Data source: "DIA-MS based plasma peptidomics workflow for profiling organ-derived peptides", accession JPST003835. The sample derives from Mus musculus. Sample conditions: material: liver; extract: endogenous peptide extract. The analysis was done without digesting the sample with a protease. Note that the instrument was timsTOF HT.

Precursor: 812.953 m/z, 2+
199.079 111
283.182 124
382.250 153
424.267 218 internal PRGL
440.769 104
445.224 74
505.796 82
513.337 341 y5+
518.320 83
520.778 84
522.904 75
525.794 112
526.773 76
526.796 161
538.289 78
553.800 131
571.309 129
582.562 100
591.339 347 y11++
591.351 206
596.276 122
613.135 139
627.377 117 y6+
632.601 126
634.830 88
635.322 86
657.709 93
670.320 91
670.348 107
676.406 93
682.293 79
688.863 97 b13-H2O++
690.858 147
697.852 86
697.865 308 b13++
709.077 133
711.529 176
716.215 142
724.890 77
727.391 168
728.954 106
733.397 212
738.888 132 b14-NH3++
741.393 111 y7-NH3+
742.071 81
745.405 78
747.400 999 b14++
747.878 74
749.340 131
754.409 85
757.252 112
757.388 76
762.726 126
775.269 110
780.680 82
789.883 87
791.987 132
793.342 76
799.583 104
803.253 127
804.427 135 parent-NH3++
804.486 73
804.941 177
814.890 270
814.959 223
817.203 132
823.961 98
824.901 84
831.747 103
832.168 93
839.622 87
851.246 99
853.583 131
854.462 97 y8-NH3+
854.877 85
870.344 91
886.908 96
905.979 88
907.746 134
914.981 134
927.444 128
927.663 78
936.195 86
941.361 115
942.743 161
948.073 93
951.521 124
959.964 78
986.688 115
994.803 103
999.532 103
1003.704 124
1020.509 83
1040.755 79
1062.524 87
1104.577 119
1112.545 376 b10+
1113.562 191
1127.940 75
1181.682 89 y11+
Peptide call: NTLDPRGLMNPGKVL (high)
Molecular formula: C70H121N21O21S
Theoretical neutral mass: 1623.8767 Da
Explained intensity: 26%
Cleavages seen: 5 of 14
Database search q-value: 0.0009
Taxon: Mus musculus
Neutral mass: 1623.891 Da
Residues whose order the peaks leave open: N1-D4, P5-M9, P11-K13